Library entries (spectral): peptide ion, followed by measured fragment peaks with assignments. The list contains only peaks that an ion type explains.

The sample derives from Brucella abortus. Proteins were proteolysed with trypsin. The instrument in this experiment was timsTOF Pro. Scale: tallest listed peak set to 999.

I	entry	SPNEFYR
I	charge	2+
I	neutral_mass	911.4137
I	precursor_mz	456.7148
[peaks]
282.109 (105) [b3-NH3]
321.155 (43) [y2-NH3]
338.183 (244) [y2]
413.198 (308) [y6(2+)]
468.230 (76) [y3-NH3]
485.248 (198) [y3]
614.300 (567) [y4]
711.309 (321) [y5-NH3]
728.333 (999) [y5]
808.363 (297) [y6-NH3]
825.389 (194) [y6]
Probability: 99%